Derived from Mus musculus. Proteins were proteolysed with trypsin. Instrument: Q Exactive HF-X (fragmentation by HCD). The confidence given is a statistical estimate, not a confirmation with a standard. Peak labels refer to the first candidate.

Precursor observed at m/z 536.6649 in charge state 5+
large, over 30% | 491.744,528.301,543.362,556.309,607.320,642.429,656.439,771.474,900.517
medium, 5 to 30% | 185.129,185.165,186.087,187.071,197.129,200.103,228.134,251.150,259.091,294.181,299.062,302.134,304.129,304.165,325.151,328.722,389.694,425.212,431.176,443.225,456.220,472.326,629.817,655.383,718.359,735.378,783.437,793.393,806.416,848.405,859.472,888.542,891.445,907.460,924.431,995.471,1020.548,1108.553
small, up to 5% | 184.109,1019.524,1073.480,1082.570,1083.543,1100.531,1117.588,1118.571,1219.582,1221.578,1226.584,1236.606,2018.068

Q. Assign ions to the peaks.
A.
| m/z | ion |
|---|---|
| 456.220 | y4+ |
| 793.393 | y7+ +SHL |
| 924.431 | y8+ +M |
| 995.471 | y9+ +A |
| 1108.553 | y10+ +L |
| 1236.606 | y11+ +Q |
| 718.359 | y13++ +QA |
| 443.225 | b4+ |
| 556.309 | b5+ +L |
| 655.383 | b6+ +V |
| 783.437 | b7+ +Q |
| 1100.531 | b10+ +MAD |
| 1219.582 | y11-NH3+ |
| 425.212 | b4-H2O+ |
| 1226.584 | b12-H2O+ |

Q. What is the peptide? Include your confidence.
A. KENALVQMADGSQAQLAMSHLN[Deamidated]GHK
ID confidence: strong
Other candidates: n/a

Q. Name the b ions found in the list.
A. b4, b5, b6, b7 and b10.